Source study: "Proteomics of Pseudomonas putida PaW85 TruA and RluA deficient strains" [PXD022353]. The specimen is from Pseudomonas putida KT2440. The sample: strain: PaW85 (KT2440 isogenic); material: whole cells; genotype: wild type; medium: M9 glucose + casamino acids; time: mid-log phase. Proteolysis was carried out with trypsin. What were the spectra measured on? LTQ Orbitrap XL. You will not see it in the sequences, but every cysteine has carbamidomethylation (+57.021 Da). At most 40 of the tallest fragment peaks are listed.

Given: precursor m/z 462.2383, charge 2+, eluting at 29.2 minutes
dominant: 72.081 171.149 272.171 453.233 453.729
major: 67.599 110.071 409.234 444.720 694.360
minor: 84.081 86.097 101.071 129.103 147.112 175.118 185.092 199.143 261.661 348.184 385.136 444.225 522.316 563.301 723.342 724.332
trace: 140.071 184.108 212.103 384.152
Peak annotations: 453.233 -> precursor-H2O++; 453.729 -> precursor-NH3++; 272.171 -> y2; 110.071 -> imm(H); 694.360 -> y6; 409.234 -> y3; 522.316 -> y4; 86.097 -> imm(L/I); 175.118 -> y1; 261.661 -> y4++; 101.071 -> a1; 385.136 -> b4-NH3; 384.152 -> b4-H2O; 212.103 -> b2-H2O
Hits:
- QTGDLHPR: 98%
Calculated monoisotopic mass: 922.4621 Da
Bonds covered: 5 of 7
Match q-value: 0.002
Observed mass: 922.462 Da